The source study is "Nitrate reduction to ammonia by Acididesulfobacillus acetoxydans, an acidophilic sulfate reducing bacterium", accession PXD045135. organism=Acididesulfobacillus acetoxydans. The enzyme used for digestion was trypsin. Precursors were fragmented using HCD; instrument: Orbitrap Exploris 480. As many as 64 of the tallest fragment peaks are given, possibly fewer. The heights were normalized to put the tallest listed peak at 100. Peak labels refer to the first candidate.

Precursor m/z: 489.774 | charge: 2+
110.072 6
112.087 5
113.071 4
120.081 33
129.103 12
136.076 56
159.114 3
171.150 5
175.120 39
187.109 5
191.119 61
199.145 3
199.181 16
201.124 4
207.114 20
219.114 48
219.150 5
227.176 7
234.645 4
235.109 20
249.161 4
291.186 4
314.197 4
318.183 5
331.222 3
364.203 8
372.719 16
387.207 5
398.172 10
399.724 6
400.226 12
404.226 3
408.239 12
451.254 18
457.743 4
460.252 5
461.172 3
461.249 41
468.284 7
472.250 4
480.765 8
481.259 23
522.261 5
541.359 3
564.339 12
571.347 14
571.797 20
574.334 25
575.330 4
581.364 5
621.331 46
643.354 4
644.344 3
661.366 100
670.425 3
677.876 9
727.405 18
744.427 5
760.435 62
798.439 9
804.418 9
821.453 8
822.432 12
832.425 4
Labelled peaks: 175.120 -> y1 | 404.226 -> y3 | 461.249 -> y4 | 574.334 -> y5 | 661.366 -> y6 | 760.435 -> y7 | 219.114 -> b2 | 318.183 -> b3 | 643.354 -> y6-H2O | 644.344 -> y6-NH3 | 387.207 -> b4-H2O | 191.119 -> a2 | 480.765 -> precursor-H2O++ | 481.259 -> precursor-NH3++ | 159.114 -> internal VS-CO | 187.109 -> internal VS | 201.124 -> internal SL | 112.087 -> imm R-NH3 | 120.081 -> imm F
Match: AFVSLGQTR
Estimated probability: 99%
Modifications: none; Calculated monoisotopic mass: 977.5294 Da; Share of listed intensity explained: 51%; Backbone bonds with an ion: 6 of 8; Observed mass: 977.533 Da; Order not shown by the fragments: A1-F2, Q7-T8